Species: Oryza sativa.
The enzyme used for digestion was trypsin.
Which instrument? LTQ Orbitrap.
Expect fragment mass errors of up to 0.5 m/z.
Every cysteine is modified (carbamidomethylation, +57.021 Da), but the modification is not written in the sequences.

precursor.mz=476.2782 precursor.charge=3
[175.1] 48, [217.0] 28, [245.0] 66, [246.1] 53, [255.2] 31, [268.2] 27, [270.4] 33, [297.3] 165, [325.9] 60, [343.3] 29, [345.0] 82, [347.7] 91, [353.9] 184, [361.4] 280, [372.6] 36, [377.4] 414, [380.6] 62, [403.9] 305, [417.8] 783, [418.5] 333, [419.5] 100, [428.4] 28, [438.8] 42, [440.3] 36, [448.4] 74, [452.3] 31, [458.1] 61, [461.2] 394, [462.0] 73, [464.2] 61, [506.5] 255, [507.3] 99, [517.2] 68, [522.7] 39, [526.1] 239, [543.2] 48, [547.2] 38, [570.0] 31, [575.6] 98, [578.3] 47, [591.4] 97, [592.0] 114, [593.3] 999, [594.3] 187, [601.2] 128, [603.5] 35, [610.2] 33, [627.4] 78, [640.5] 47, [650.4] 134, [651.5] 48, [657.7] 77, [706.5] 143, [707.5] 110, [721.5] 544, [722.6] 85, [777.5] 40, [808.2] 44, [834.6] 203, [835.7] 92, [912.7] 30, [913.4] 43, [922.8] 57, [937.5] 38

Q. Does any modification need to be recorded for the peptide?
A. No reportable modification.

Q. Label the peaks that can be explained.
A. {"175.1": "y1 +R", "377.4": "y3 +MA", "506.5": "y4 +E", "593.3": "y5 +S", "297.3": "y5++", "706.5": "y6 +I", "353.9": "y6++", "777.5": "y7 +A", "601.2": "y11++", "657.7": "y12++ +L", "650.4": "b6", "325.9": "b6++", "721.5": "b7 +A", "361.4": "b7++", "834.6": "b8 +I", "417.8": "b8++", "461.2": "b9++ +S", "526.1": "b10++ +E", "591.4": "b11++ +M", "345.0": "y6-H2O++", "507.3": "y4 13C", "594.3": "y5 13C", "651.5": "b6 13C", "722.6": "b7 13C", "835.7": "b8 13C"}

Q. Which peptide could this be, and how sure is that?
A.
* ILRPGLAISEMAR	0.99

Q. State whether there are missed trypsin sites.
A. It has none.

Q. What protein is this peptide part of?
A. Splicing factor 3b, subunit 3, 130kDa (OSJNBa0026E05.6, Q6YXY3), residues 451 to 463; number of other genes with the same peptide: 2.